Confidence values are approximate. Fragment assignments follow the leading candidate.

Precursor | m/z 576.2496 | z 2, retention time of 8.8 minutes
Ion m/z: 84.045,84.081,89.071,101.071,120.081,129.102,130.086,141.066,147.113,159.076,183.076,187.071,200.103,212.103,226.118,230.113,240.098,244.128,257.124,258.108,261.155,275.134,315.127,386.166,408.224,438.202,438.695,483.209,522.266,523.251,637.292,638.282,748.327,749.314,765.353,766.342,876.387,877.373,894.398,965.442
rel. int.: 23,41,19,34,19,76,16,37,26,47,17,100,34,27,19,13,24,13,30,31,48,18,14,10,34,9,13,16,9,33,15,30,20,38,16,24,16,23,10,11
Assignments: 84.045 imm(Q-NH3), 84.081 imm(K-NH3), 101.071 imm(Q), 120.081 imm(F), 129.102 y(1)-H2O, 130.086 y(1)-NH3, 147.113 y(1), 159.076 a(2), 187.071 b(2), 200.103 internal-AQ, 230.113 a(3), 240.098 b(3)-H2O, 244.128 y(2)-NH3, 257.124 internal-QQ, 258.108 b(3), 261.155 y(2), 315.127 internal-DAQ, 386.166 b(4), 408.224 y(3), 523.251 y(4), 638.282 y(5), 749.314 y(6)-NH3, 766.342 y(6), 877.373 y(7)-NH3, 894.398 y(7), 965.442 y(8)
Candidates, best first:
- ADAQQN[+0.9840]N[+0.9840]FNK (more likely than not)
- ADAQQ[+0.9840]N[+0.9840]NFNK (less likely)
- ADAQQ[+0.9840]NN[+0.9840]FNK (less likely)
The doubt is over which residue is modified.
Measured neutral mass: 1150.485 Da

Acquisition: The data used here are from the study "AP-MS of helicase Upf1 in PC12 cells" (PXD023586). Affinity purification mass spectrometry identified proteins co-immunoprecipitating with the RNA helicase Upf1 in rat PC12 cells, to find partners with endonuclease activity involved in 3' UTR cleavage of axonal transcripts. Each run holds a Upf1 IP (heavy 18O) mixed with a control IgG IP (light 16O). Cells were naive or NGF-differentiated, with three biological IP replicates and two injections each. Upf1 or IgG immunoprecipitation, on-bead then in-solution trypsin digestion, 18O/16O labelling (Upf1 heavy, IgG light), mixing, SCX StageTip; nanoLC C18 60-min gradient, Q Exactive positive mode, Top-12 DDA. The sample: organism: Rattus norvegicus; strain: PC12; material: cells; treatment: none (naive); extract: immunoprecipitate, on-bead tryptic digest; mixed pair: Upf1 IP (heavy 18O) and IgG control IP (light 16O). Cleavage enzyme: trypsin. Instrument and fragmentation method: Q Exactive, HCD.